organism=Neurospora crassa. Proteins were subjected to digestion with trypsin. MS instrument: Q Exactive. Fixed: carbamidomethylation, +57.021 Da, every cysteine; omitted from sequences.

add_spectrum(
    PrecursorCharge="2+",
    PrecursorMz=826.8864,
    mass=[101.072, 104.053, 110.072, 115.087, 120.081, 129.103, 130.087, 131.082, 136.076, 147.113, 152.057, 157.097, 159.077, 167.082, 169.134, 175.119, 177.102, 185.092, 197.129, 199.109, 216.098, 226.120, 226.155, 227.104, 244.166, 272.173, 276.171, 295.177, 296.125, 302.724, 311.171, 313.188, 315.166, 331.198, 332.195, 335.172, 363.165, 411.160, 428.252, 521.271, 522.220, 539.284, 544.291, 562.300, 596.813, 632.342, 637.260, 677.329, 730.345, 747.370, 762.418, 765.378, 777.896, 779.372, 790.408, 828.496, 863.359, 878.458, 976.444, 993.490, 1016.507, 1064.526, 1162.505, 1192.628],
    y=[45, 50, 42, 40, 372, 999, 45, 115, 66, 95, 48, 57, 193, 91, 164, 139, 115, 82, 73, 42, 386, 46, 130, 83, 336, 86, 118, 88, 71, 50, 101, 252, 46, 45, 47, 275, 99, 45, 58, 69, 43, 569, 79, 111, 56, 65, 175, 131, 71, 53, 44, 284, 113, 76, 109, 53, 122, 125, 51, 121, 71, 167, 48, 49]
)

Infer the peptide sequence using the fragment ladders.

The precursor at m/z 826.8864, charge 2+, has a neutral mass of 1651.758 Da.

y series | from C-terminus | start H2O + H+ (19.018):
y1 147.113: +128.095 = K
y2 244.166: +97.053 = P
y3 411.160: +166.994 = S(+79.97)
y5 637.260: +226.100 = a gap, perhaps E + P
y7 863.359: +226.099 = a gap, perhaps E + P
y8 976.444: +113.085 = L/I
y ion 1162.505: +186.061 = a gap, perhaps W, or A + D, or E + G
Step from the final y ion to the whole peptide (MH+): 490.26 = a gap of unknown composition

b series, N-terminal end first, starting from the mass of a proton (1.007):
b2 159.077: +158.070 = a gap, perhaps A + S, or G + T
b3 216.098: +57.021 = G
b4 363.165: +147.067 = F
b6 562.300: +199.135 = a gap, perhaps A + K
b7 677.329: +115.029 = D
b8 790.408: +113.079 = L/I
b10 1016.507: +226.099 = a gap, perhaps E + P

Joining the ladders at b 363.165 and y 1162.505: 128.10 = K
Joining the ladders at b 562.300 and y 1162.505: 71.03 = A

What the steps support is [gap 158.070]GFKADL[gap 226.099][gap 226.100]S[Phospho]PK; they leave the rest open. Read L as L or I.

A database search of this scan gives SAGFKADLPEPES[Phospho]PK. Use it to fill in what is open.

158.070: SA, 158.069 by calculation
226.099: PE, 226.095 by calculation
226.100: PE, 226.095 by calculation
Calculated mass 1651.749 Da; observed 1651.758 Da.

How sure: 90%
Ion assignments: 120.081 immonium F | 129.103 y(1)-18 | 130.087 y(1)-17 | 131.082 a(2) | 147.113 y(1) | 159.077 b(2) | 199.109 int(PE-28) | 216.098 b(3) | 226.155 y(2)-18 | 227.104 int(PE) | 244.166 y(2) | 276.171 int(FK) | 313.188 y(3)-98 | 315.166 int(KAD) | 335.172 a(4) | 363.165 b(4) | 411.160 y(3) | 428.252 int(KADL) | 539.284 y(5)-98 | 544.291 b(6)-18 | 562.300 b(6) | 596.813 y(11)-98^2 | 637.260 y(5) | 677.329 b(7) | 762.418 a(8) | 765.378 y(7)-98 | 777.896 p-98^2 | 790.408 b(8) | 863.359 y(7) | 878.458 y(8)-98 | 976.444 y(8) | 993.490 y(9)-98 | 1016.507 b(10) | 1064.526 y(10)-98 | 1162.505 y(10) | 1192.628 y(11)-98